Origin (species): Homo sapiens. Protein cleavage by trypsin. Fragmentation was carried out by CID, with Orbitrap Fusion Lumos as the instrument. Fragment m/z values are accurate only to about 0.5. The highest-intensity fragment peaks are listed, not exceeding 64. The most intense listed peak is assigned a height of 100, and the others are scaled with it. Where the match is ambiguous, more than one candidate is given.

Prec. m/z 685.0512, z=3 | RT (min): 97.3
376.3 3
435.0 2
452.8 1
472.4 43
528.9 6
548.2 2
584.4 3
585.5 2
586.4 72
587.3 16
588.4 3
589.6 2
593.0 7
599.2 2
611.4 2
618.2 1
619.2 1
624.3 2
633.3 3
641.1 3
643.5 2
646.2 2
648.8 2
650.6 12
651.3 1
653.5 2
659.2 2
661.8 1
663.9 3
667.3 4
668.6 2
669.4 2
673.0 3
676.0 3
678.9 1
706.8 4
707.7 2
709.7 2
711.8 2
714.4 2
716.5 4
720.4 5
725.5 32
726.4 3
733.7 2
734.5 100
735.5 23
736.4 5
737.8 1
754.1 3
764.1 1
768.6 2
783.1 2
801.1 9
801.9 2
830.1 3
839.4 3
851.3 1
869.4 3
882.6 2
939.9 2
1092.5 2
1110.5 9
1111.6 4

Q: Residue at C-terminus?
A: K, that is, lysine.

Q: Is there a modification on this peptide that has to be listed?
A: Yes. Modification list: a TMT 6/10/11-plex tag on K11 and a TMT 6/10/11-plex tag on K14.

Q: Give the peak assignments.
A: [(376.3, "y1 +K[TMT6plex]"), (586.4, "y3 +PL"), (593.0, "y6^2 +QIK[TMT6plex]"), (650.6, "y7^2 +D"), (801.1, "y10^2 +MGL"), (882.6, "y11^2 +Y"), (641.1, "b6"), (869.4, "b8 +LD"), (1110.5, "b10 +QI"), (734.5, "b11^2 +K[TMT6plex]"), (839.4, "b13^2 +PL"), (1092.5, "b10-18"), (725.5, "b11-18^2"), (587.3, "y3 13C"), (1111.6, "b10 13C")]

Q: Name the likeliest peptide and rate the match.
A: SDSYMGLDQIK[TMT6plex]PLK[TMT6plex]
Assignment confidence: 0.99

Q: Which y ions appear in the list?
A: y1, y3, y6, y7, y10 and y11.

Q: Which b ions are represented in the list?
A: b6, b8, b10, b11 and b13.

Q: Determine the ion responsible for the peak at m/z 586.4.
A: m/z 586.4 is identified as y3, representing the last 3 residues (PLK), charge 1+.